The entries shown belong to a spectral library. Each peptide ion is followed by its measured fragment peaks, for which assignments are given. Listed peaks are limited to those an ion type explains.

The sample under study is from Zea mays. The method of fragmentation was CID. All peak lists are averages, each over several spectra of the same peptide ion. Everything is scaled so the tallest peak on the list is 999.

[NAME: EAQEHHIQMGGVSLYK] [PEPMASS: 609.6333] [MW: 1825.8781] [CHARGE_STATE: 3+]
|| ProductMz || I(rel) || ion ||
|| 275.119 || 95 || HH internal ||
|| 310.169 || 124 || y2 ||
|| 458.181 || 101 || b4 ||
|| 478.225 || 157 || b8-H2O^2 ||
|| 487.218 || 150 || b8^2 ||
|| 491.748 || 66 || y9^2 ||
|| 542.933 || 119 || y14^3 ||
|| 544.232 || 126 || b9-NH3^2 ||
|| 566.610 || 179 || y15^3 ||
|| 603.620 || 999 || prec-H2O^3 ||
|| 616.815 || 345 || y11^2 ||
|| 650.787 || 82 || b12-NH3^2 ||
|| 666.368 || 101 || y6 ||
|| 685.351 || 232 || y12^2 ||
|| 685.847 || 257 || y12^2 iso1 ||
|| 693.801 || 409 || b13-H2O^2 ||
|| 702.819 || 265 || b13^2 ||
|| 714.277 || 166 || b6-H2O ||
|| 715.285 || 180 || b6-NH3 ||
|| 723.390 || 548 || y7 ||
|| 732.296 || 170 || b6 ||
|| 740.869 || 145 || y13-H2O^2 ||
|| 741.350 || 142 || y13-NH3^2 ||
|| 749.864 || 83 || y13^2 ||
|| 750.363 || 205 || b14-H2O^2 ||
|| 750.849 || 108 || b14-NH3^2 ||
|| 805.388 || 119 || y14-NH3^2 ||
|| 813.884 || 82 || y14^2 ||
|| 817.377 || 37 || a7 ||
|| 827.370 || 82 || b7-H2O ||
|| 845.370 || 136 || b7 ||
|| 854.437 || 362 || y8 ||
|| 955.421 || 70 || b8-H2O ||
|| 982.489 || 112 || y9 ||
|| 1095.575 || 98 || y10 ||
Probability: 0.99

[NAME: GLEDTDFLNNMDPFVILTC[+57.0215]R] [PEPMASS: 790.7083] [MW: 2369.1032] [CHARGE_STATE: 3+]
|| ProductMz || I(rel) || ion ||
|| 436.190 || 301 || y3 ||
|| 503.273 || 401 || y8^2 ||
|| 549.272 || 567 || y4 ||
|| 631.248 || 190 || b6 ||
|| 662.356 || 999 || y5 ||
|| 761.421 || 551 || y6 ||
|| 778.316 || 256 || b7 ||
|| 891.394 || 363 || b8 ||
|| 908.491 || 255 || y7 ||
|| 1005.439 || 146 || b9 ||
|| 1005.541 || 689 || y8 ||
|| 1120.563 || 177 || y9 ||
|| 1121.575 || 192 || y9 iso1 ||
|| 1348.527 || 75 || b12-NH3 ||
|| 1365.543 || 124 || b12 ||
Probability: 0.99

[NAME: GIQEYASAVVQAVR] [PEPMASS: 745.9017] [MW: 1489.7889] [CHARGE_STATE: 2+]
|| ProductMz || I(rel) || ion ||
|| 258.104 || 180 || QE internal ||
|| 345.221 || 71 || y3 ||
|| 421.166 || 109 || QEY internal ||
|| 428.206 || 238 || b4 ||
|| 473.275 || 155 || y4 ||
|| 563.274 || 116 || a5 ||
|| 572.343 || 266 || y5 ||
|| 591.263 || 130 || b5 ||
|| 634.308 || 83 || a6 ||
|| 651.836 || 342 || y12-H2O^2 ||
|| 660.841 || 85 || y12^2 ||
|| 662.299 || 97 || b6 ||
|| 671.411 || 366 || y6 ||
|| 732.317 || 51 || b7-NH3 ||
|| 736.886 || 76 || prec-H2O^2 ||
|| 742.445 || 569 || y7 ||
|| 749.339 || 53 || b7 ||
|| 829.477 || 999 || y8 ||
|| 882.508 || 63 || y9-H2O ||
|| 900.515 || 939 || y9 ||
|| 919.445 || 38 || b9 ||
|| 1063.576 || 584 || y10 ||
|| 1192.614 || 275 || y11 ||
|| 1320.676 || 39 || y12 ||
Probability: 0.99

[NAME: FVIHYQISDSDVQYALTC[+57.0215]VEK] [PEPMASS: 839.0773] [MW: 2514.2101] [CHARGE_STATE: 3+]
|| ProductMz || I(rel) || ion ||
|| 375.193 || 102 || y6^2 ||
|| 492.234 || 187 || y8^2 ||
|| 535.245 || 218 || y4 ||
|| 556.269 || 271 || y9^2 ||
|| 636.296 || 434 || y5 ||
|| 644.292 || 164 || b11-H2O^2 ||
|| 653.303 || 572 || b11^2 ||
|| 749.375 || 810 || y6 ||
|| 766.863 || 243 || b13^2 ||
|| 788.401 || 292 || b6 ||
|| 820.411 || 847 || y7 ||
|| 833.069 || 169 || prec-H2O^3 ||
|| 848.395 || 255 || b14^2 ||
|| 848.892 || 353 || b14^2 iso1 ||
|| 883.912 || 238 || b15^2 ||
|| 901.493 || 236 || b7 ||
|| 983.476 || 999 || y8 ||
|| 990.980 || 59 || b17^2 ||
|| 991.476 || 104 || b17^2 iso1 ||
|| 1111.530 || 500 || y9 ||
|| 1305.601 || 231 || b11 ||
Probability: 0.99

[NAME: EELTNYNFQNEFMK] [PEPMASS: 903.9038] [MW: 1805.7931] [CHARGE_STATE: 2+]
|| ProductMz || I(rel) || ion ||
|| 259.087 || 620 || b2 ||
|| 372.166 || 588 || b3 ||
|| 425.216 || 377 || y3 ||
|| 455.203 || 462 || b4-H2O ||
|| 473.213 || 373 || b4 ||
|| 570.240 || 430 || b5-NH3 ||
|| 587.269 || 370 || b5 ||
|| 668.297 || 597 || y5 ||
|| 709.800 || 317 || y11-NH3^2 ||
|| 718.315 || 447 || y11^2 ||
|| 733.306 || 581 || b6-NH3 ||
|| 774.847 || 516 || y12^2 ||
|| 796.358 || 883 || y6 ||
|| 895.376 || 552 || prec-NH3^2 ||
|| 1057.469 || 999 || y8 ||
Probability: 0.99

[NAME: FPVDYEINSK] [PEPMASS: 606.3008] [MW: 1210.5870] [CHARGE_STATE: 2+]
|| ProductMz || I(rel) || ion ||
|| 228.127 || 120 || IN internal ||
|| 245.124 || 89 || b2 ||
|| 312.152 || 215 || PVD internal ||
|| 348.178 || 87 || y3 ||
|| 461.263 || 112 || y4 ||
|| 507.198 || 70 || VDYE internal ||
|| 532.758 || 999 || y9^2 ||
|| 590.304 || 129 || y5 ||
|| 597.288 || 98 || prec-H2O^2 ||
|| 604.253 || 166 || PVDYE internal ||
|| 622.278 || 70 || b5 ||
|| 751.315 || 146 || b6 ||
|| 753.369 || 333 || y6 ||
|| 864.406 || 138 || b7 ||
|| 868.391 || 924 || y7 ||
|| 950.430 || 84 || y8-NH3 ||
|| 967.460 || 647 || y8 ||
|| 1064.514 || 232 || y9 ||
Probability: 0.99